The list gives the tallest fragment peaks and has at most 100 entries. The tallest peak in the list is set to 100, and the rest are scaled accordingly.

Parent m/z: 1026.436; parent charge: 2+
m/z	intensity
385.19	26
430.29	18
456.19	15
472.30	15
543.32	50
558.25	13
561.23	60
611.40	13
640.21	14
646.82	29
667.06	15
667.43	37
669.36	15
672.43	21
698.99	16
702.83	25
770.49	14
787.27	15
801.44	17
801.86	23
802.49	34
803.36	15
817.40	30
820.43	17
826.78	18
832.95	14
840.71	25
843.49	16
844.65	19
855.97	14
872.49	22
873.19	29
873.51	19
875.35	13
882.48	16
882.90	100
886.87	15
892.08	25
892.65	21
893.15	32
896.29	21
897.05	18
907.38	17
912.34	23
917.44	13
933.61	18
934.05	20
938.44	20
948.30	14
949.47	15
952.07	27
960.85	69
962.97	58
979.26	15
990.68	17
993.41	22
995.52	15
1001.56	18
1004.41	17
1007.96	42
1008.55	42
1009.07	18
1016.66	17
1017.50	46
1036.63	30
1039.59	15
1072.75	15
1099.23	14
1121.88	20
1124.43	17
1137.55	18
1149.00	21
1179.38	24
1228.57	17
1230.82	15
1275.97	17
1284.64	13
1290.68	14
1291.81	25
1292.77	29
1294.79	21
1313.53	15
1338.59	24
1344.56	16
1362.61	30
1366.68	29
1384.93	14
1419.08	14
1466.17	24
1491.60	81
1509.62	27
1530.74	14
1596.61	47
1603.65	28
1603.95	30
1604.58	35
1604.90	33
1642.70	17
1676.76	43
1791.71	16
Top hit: (fo)-VC(cam)PASC(cam)GIC(cam)SELEGKDEL, 90%
Modifications: formylation on the N-terminus, carbamidomethylation on C2, carbamidomethylation on C6 and carbamidomethylation on C9; Molecular formula: C82H134N22O33S3; Calculated monoisotopic mass: 2050.8646 Da; Matched intensity: 34%; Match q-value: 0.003; Measured neutral mass: 2050.857 Da
Fragment assignments:
385.19 b3+
456.19 b4+
543.32 b5+
561.23 y5+
646.82 y11++
672.43 y6-H2O+
873.19 b8+
882.90 y16++
960.85 b17++
962.97 y17++
1017.50 p-H2O++
1179.38 y10+
1292.77 y11+
1344.56 b12-H2O+
1362.61 b12+
1491.60 b13+
1509.62 y13+
1596.61 y14+
1676.76 b15+
1791.71 b16+

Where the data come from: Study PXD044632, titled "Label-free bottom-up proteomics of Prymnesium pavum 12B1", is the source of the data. Sample from Prymnesium parvum. Sample details: strain: 12B1; material: lyophilized cell pellet; extract: tryptic peptides (urea/SDS lysate). Enzyme: trypsin. MS instrument: Orbitrap Fusion | fragmentation: CID. Fragment masses are of low resolution, good to about 0.5 m/z.